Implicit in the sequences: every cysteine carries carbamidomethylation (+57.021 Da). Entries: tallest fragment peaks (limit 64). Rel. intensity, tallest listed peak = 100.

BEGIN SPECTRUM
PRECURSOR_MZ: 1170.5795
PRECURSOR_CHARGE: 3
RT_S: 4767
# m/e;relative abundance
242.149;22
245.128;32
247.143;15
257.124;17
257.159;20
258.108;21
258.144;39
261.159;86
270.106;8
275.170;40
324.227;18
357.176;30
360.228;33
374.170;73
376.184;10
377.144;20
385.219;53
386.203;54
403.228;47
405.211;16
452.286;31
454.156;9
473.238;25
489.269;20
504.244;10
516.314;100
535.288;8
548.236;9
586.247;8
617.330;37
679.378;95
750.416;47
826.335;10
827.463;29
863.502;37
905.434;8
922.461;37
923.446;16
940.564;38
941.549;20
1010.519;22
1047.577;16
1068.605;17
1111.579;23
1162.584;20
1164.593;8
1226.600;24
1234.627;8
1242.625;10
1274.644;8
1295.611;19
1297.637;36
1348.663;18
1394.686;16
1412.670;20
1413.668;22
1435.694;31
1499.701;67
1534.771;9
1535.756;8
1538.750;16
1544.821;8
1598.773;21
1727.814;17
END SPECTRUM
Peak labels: 275.170 (y2 +QK), 403.228 (y3 +Q), 516.314 (y4 +L), 679.378 (y5 +Y), 750.416 (y6 +A), 863.502 (y7 +L), 1010.519 (y8 +M(+15.99)), 1111.579 (y9 +T), 1226.600 (y10 +D), 1297.637 (y11 +A), 1412.670 (y12 +D), 1499.701 (y13 +S), 1598.773 (y14 +V), 1727.814 (y15 +E), 261.159 (b2 +LF), 360.228 (b3 +V), 489.269 (b4 +E), 617.330 (b5 +Q), 827.463 (b7 +PL), 1068.605 (b9 +LQ), 257.159 (y2-H2O), 258.144 (y2-NH3), 385.219 (y3-H2O), 386.203 (y3-NH3), 1047.577 (y9-CH4SO), 1348.663 (y12-CH4SO), 1435.694 (y13-CH4SO), 1534.771 (y14-CH4SO), 242.149 (int. LQ), 245.128 (int. PF), 247.143 (int. FV), 257.124 (int. QQ), 258.108 (int. EQ), 270.106 (int. GPD), 324.227 (int. PLL), 357.176 (int. VEQ), 374.170 (int. PFE), 376.184 (int. FVE), 405.211 (int. YLQ), 452.286 (int. QPLL), 473.238 (int. PFEV), 504.244 (int. FVEQ), 586.247 (int. PDPFE), 1413.668 (y12 isotope)
Potential peptides:
- LFVEQPLLQNSGPDPFEVSDADTM(+15.99)LAYLQQK | 99%
Mods: oxidation on M24; Molecular formula: C157H241N37O52S; Calculated mass: 3508.7072 Da; Precursor error: +2.7 ppm; Intensity explained: 83%; Backbone bonds with an ion: 20 of 30; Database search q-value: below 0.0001; Source protein: Peroxiredoxin (PHATRDRAFT_22388, B7G6X0); Species: Phaeodactylum tricornutum; Observed mass: 3508.717 Da; Stretches of unproven order: L1-F2, P6-L7, L8-Q9, N10-F16, Q30-K31

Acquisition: Source species: Phaeodactylum tricornutum. Protease used: trypsin. Instrument: Q Exactive Plus.